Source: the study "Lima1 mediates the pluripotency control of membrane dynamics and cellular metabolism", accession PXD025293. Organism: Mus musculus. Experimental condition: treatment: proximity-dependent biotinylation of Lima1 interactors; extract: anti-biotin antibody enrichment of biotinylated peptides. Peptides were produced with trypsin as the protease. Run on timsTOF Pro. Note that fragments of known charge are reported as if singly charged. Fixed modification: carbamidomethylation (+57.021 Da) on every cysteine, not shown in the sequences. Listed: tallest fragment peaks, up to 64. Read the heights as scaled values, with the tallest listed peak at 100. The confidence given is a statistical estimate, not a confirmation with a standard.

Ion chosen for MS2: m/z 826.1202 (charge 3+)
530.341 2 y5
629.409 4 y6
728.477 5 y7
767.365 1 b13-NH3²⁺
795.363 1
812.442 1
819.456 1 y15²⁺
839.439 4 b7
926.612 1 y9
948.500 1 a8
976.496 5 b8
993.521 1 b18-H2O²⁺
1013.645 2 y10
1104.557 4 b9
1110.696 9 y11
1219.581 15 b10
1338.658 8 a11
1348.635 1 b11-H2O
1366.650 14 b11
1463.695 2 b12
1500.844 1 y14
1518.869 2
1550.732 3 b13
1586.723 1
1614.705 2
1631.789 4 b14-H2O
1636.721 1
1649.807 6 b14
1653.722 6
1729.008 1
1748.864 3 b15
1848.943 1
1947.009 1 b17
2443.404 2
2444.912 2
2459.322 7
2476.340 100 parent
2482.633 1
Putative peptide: TRTFYGLHQDFPSVVVVGLGKR (prob. 99%)
Formula: C114H178N32O30
Calculated mass: 2475.3387 Da
Neutral mass: 2475.339 Da